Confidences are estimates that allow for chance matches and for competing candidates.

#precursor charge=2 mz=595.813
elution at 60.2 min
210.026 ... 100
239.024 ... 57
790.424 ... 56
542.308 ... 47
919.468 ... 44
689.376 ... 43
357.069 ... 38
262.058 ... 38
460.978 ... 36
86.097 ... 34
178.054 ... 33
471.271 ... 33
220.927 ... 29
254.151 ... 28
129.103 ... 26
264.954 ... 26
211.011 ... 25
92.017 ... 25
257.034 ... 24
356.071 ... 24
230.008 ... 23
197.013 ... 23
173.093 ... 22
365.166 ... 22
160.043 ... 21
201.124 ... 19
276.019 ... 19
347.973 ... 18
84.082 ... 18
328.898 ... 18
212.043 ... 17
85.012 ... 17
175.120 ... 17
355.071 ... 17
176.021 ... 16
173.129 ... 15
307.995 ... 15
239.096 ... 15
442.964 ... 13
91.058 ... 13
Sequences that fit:
  ATVETFAGAAPR (99%)
Modified residues: none; Matched intensity: 22%; Bonds covered: 6 of 11; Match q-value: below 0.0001; Order taken from the database: A1-T2, V3-E4, G8-P11
Fragment ions: 173.093 (b2); 175.120 (y1); 254.151 (b3-H2O); 471.271 (y5); 542.308 (y6); 689.376 (y7); 790.424 (y8)

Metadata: Digested with trypsin. The instrument was Q Exactive.